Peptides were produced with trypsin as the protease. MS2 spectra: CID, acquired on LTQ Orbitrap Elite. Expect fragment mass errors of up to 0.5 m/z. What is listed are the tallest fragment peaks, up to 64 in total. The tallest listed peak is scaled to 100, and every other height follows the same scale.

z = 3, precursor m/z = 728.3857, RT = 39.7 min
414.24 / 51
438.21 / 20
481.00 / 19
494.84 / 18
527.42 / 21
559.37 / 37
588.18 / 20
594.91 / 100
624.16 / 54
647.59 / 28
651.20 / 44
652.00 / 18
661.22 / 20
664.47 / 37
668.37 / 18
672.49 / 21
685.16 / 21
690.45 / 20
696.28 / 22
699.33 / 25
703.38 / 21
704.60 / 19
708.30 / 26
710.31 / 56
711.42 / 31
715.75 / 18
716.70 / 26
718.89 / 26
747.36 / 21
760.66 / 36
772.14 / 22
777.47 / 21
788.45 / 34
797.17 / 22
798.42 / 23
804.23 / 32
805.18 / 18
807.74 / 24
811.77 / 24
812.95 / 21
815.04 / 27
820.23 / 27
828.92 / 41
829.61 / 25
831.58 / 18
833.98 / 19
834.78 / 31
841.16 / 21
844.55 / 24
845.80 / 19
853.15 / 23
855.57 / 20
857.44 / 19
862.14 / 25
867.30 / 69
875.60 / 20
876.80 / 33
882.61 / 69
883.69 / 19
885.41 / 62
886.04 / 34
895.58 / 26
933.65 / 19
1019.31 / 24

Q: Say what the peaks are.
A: {"414.24": "y4", "438.21": "b8++", "494.84": "b9++", "527.42": "y5", "559.37": "b10++", "588.18": "b5", "594.91": "b11++", "624.16": "y17+++", "651.20": "b12++", "664.47": "y6", "690.45": "y13++", "760.66": "b14++", "798.42": "y15++", "804.23": "b7", "805.18": "b7 isotope", "828.92": "b15++", "857.44": "b8-H2O", "867.30": "y16++", "882.61": "y8", "883.69": "y8 isotope", "885.41": "b16++", "1019.31": "b19++"}

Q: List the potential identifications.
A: ALEHHSEAIEALFAHIPGLK, probable

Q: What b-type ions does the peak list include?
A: b5, b7, b8, b9, b10, b11, b12, b14, b15, b16 and b19.

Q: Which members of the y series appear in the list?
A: y4, y5, y6, y8, y13, y15, y16 and y17.

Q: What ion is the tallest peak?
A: Identity of m/z 594.91: b11++ - the first 11 residues (ALEHHSEAIEA), charge 2+.

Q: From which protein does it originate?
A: Pyruvate dehydrogenase (pdhB, Q4AAL7, Mesomycoplasma hyopneumoniae), residues 130 to 149.